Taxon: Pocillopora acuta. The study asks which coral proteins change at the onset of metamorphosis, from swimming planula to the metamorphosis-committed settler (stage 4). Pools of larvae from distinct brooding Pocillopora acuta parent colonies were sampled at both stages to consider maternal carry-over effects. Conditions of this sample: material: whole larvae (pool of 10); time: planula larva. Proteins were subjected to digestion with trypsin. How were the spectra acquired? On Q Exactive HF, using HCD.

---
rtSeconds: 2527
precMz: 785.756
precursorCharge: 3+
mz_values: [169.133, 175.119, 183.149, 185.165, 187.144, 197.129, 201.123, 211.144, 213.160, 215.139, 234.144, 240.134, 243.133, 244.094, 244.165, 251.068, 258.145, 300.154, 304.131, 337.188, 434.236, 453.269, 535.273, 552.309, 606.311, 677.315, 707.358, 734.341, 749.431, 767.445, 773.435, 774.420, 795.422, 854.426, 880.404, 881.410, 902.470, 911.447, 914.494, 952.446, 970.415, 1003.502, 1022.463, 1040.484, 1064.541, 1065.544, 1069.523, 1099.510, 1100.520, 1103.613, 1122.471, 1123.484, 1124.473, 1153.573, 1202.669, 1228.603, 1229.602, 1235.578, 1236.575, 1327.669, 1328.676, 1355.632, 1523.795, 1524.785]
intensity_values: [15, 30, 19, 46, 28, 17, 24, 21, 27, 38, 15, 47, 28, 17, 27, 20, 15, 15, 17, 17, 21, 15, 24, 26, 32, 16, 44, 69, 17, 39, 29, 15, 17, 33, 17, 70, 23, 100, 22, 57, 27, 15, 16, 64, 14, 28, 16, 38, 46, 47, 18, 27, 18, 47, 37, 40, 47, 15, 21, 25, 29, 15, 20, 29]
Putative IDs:
1. EGKPLIEPPAAVLEGFTASDVSK (0.90)
Mods: none
Molecular formula: C106H171N25O35
Theoretical neutral mass: 2354.2369 Da
Explained intensity: 31%
Backbone bonds with an ion: 9 of 22
Residues the ladder does not order: E1-A11, S19-V21, S22-K23
Ion assignments:
234.144  y2
240.134  internal PAA
300.154  internal LEG
337.188  internal PPAA
453.269  internal PLIE
535.273  y5
552.309  b11^2
606.311  y6
707.358  y7
854.426  y8
911.447  y9
1003.502  b20-17^2
1040.484  y10
1103.613  b11
1153.573  y11
1202.669  b12